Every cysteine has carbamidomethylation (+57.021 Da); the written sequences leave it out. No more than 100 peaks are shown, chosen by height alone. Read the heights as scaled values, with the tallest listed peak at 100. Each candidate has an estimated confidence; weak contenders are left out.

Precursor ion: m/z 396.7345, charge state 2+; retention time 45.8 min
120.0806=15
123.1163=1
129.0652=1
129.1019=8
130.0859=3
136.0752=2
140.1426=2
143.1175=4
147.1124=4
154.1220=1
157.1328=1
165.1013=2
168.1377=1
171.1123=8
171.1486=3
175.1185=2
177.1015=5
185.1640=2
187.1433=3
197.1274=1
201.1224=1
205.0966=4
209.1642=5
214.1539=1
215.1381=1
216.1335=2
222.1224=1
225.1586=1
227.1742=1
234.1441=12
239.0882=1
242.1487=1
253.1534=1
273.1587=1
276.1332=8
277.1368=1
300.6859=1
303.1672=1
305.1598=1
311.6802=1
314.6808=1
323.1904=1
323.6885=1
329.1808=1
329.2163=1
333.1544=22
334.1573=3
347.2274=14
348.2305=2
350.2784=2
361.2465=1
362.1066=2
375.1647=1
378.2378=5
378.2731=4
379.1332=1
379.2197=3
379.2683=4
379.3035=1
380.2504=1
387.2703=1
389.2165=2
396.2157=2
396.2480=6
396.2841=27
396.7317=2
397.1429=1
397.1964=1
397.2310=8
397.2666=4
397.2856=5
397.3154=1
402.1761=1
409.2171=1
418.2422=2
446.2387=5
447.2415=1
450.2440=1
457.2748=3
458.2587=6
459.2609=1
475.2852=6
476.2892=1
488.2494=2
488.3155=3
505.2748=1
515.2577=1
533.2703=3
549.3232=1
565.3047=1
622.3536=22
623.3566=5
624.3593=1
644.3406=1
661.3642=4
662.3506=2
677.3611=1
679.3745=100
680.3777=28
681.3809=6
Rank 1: IGFQLSK
Estimated probability: 99%
Mods: none | Elemental formula: C37H61N9O10 | Theoretical neutral mass: 791.4541 Da | Error: +0.4 ppm | Explained intensity: 71% | Cleavages seen: 6 of 6 | Source protein: Small ribosomal subunit protein uS4 (RPS9B, A0A1D8PGY8) | Position in protein: 45-51 | Protein's organism: Candida albicans | Measured neutral mass: 791.454 Da
Assignments: y1 at 147.1124, y2 at 234.1441, y3 at 347.2274, y4 at 475.2852, y5 at 622.3536, y5(2+) at 311.6802, y6 at 679.3745, b2 at 171.1123, b4 at 446.2387, y1-18 at 129.1019, y1-17 at 130.0859, y2-18 at 216.1335, y3-18 at 329.2163, y4-18 at 457.2748, y4-17 at 458.2587, y5-17(2+) at 303.1672, y6-18 at 661.3642, y6-17 at 662.3506, a2 at 143.1175, a4 at 418.2422, precursor(2+) at 396.7317, internal GF-28 at 177.1015, internal LS at 201.1224, internal GF at 205.0966, internal QL-28 at 214.1539, internal QL at 242.1487, internal FQ at 276.1332, internal QLS at 329.1808, internal GFQ at 333.1544, internal FQL at 389.2165, immonium F at 120.0806, internal FQ+i at 277.1368, internal GFQ+i at 334.1573, y3+i at 348.2305, b4+i at 447.2415, y4-17+i at 459.2609, y4+i at 476.2892, y5+i at 623.3566, y5+2i at 624.3593, y6+i at 680.3777, y6+2i at 681.3809

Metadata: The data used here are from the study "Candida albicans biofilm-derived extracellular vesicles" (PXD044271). The sample is from Candida albicans. Sample details: strain: SC5314; material: biofilm-derived extracellular vesicles; medium: RPMI 1640 with HEPES; time: 48 h biofilm growth. Proteins were cut into peptides with trypsin. The instrument in this experiment was Q Exactive HF.